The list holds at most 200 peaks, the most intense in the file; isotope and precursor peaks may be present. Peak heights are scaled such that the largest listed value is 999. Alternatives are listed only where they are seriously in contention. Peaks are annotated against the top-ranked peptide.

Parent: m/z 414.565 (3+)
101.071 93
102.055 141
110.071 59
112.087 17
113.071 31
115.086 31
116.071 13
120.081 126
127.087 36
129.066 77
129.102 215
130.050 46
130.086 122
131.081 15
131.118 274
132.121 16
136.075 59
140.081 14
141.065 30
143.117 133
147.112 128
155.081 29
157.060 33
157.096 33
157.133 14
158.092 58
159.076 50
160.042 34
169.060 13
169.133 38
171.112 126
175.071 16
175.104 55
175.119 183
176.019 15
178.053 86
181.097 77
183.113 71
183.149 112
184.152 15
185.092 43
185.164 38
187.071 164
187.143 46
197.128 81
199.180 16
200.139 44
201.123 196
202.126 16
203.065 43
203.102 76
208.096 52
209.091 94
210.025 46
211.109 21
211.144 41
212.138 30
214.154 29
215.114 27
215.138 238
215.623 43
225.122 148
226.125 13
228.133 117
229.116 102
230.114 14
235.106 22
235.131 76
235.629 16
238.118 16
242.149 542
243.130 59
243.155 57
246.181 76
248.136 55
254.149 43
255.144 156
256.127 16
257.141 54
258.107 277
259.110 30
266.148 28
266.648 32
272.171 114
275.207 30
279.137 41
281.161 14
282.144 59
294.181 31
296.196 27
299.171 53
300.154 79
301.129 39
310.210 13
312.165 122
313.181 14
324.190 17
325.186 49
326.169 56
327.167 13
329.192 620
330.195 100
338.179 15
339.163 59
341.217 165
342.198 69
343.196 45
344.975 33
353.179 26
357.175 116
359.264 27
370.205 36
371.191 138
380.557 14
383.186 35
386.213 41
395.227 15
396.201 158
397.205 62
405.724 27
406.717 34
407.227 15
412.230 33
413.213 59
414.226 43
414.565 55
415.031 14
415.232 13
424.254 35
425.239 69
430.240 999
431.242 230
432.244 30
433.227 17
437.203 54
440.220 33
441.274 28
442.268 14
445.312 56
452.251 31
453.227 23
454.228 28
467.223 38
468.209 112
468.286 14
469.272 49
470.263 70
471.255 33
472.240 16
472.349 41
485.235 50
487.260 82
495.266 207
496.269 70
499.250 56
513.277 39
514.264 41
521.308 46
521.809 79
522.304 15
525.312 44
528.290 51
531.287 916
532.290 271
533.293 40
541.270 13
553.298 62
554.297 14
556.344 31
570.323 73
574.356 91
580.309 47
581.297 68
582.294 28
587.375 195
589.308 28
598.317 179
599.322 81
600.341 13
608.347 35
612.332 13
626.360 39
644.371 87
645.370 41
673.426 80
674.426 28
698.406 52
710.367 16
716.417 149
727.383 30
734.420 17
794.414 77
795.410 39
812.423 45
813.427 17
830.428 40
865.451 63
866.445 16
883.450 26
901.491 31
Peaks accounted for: 430.24 = y4; 531.29 = y5; 329.19 = y3; 242.15 = b2; 258.11 = internal AGE; 532.29 = y5 isotope; 215.14 = internal IT; 431.24 = y4 isotope; 175.12 = y1; 598.32 = b6; 341.22 = b3; 187.07 = internal GE; 255.14 = y2-NH3; 225.12 = b2-NH3; 102.06 = imm. E; 371.19 = internal AGEI; 143.12 = internal VA-CO; 171.11 = internal VA; 312.17 = y3-NH3; 228.13 = internal QV; 357.18 = internal VAGE; 272.17 = y2; 330.20 = y3 isotope; 101.07 = imm. Q; 644.37 = y6; 599.32 = b6 isotope; 197.13 = internal IT-H2O; 300.15 = internal GEI; 129.07 = internal AG; 203.10 = internal TT; 570.32 = a6; 581.30 = b6-NH3; 282.14 = internal GEI-H2O; 158.09 = y1-NH3; 243.16 = b2 isotope; 414.57 = precursor^3; 257.14 = y5-H2O^2; 299.17 = internal QVA; 159.08 = internal TG; 469.27 = b5; 580.31 = b6-H2O; 187.14 = internal IT-CO; 812.42 = y8-H2O; 200.14 = internal QV-CO; 215.62 = y4^2; 185.09 = internal TT-H2O; 645.37 = y6 isotope; 514.26 = y5-NH3; 533.29 = y5 2nd isotope; 830.43 = y8; 513.28 = y5-H2O; 626.36 = y6-H2O; 127.09 = internal GP-CO; 406.72 = y8-H2O^2; 412.23 = y4-H2O; 452.25 = b5-NH3; 432.24 = y4 2nd isotope; 141.07 = internal TG-H2O; 259.11 = internal AGE isotope; 214.15 = a2; 155.08 = internal GP; 266.15 = y5^2; 112.09 = imm. R-NH3; 813.43 = y8-H2O isotope; 324.19 = b3-NH3; 238.12 = internal TGP-H2O; 256.13 = internal TGP; 395.23 = b4-NH3; 131.08 = internal TG-CO; 169.06 = internal GE-H2O; 226.13 = b2-NH3 isotope
ID: LQVAGEITTGPR
Assignment confidence: 0.99
Modified residues: none
Elemental formula: C53H92N16O18
Theoretical neutral mass: 1240.6776 Da
Residues whose order the peaks leave open: L1-Q2

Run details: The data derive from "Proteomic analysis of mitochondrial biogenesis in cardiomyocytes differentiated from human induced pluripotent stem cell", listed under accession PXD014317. Species listed for the study: Homo sapiens and Mus musculus. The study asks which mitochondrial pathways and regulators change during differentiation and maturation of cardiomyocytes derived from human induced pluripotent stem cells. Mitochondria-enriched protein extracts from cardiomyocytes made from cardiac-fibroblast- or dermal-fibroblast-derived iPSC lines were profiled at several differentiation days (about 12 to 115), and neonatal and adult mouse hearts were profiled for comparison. Recorded for this sample: material: heart; time: adult (90 days); extract: mitochondria-enriched protein extract. Digest: trypsin. Recorded on Q Exactive.